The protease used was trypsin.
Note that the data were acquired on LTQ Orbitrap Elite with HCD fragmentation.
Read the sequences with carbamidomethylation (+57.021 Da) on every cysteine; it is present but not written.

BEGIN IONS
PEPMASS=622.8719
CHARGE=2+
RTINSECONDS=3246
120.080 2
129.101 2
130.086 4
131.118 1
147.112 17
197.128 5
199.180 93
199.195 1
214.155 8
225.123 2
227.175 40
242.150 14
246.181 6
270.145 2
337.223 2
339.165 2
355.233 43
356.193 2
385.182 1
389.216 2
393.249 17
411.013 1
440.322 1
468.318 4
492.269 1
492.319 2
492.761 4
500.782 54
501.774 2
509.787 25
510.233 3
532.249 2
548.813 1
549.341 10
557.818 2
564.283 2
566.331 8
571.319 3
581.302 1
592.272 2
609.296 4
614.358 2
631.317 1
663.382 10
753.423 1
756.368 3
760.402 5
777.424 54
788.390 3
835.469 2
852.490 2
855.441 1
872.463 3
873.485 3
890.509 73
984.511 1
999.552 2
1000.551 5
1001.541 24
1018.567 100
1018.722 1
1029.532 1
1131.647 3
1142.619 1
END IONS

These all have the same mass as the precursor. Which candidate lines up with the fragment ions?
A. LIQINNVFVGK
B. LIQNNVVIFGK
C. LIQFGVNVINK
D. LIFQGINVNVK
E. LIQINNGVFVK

Choice E, LIQINNGVFVK.

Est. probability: 99%
Labelled peaks: 1018.567 (y9), 199.180 (a2), 890.509 (y8), 777.424 (y7), 355.233 (b3), 227.175 (b2), 509.787 (y9(2+)), 1001.541 (y9-NH3), 393.249 (y3), 147.112 (y1), 242.150 (internal IQ), 663.382 (y6), 549.341 (y5), 214.155 (internal IQ-CO), 566.331 (y10(2+)), 246.181 (y2), 760.402 (y7-NH3), 130.086 (y1-NH3), 468.318 (b4), 1131.647 (y10), 873.485 (y8-NH3), 557.818 (y10-NH3(2+)), 852.490 (b8), 614.358 (parent-NH3(2+)), 356.193 (internal QIN), 129.101 (y1-H2O), 835.469 (b8-NH3), 492.319 (y4), 337.223 (b3-H2O), 999.552 (b9), 389.216 (y7(2+)), 120.080 (immonium F), 385.182 (internal NNGV), 440.322 (a4), 753.423 (b7)